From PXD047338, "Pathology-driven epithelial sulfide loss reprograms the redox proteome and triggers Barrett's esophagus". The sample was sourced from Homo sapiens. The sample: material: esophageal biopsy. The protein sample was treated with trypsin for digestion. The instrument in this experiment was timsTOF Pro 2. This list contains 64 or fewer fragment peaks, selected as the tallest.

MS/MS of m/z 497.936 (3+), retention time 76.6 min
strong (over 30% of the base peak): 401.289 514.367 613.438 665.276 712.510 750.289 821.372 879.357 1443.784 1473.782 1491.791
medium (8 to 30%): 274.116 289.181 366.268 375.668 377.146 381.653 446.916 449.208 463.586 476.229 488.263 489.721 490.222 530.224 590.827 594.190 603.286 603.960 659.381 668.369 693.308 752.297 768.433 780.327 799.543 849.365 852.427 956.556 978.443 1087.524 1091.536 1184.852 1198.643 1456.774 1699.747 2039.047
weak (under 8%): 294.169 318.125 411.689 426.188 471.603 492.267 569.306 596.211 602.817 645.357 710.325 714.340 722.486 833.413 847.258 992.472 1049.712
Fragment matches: y3 at 401.289; y4 at 514.367; y5 at 613.438; y6 at 712.510; y7 at 799.543; y10 at 1198.643; b2 at 294.169; b7 at 879.357; b8 at 978.443; b8++ at 489.721; b9 at 1091.536; b10++ at 602.817; y10-H2O++ at 590.827; b6-H2O++ at 381.653; precursor-NH3+++ at 492.267; b8++ M+1 at 490.222
Candidate: RHPDYSVVLLLR plus an aluminium ion in place of three protons (+23.958 Da), site not determined
Estimated probability: 0.90
From protein: Albumin (ALB, P02768) | Protein positions: 361-372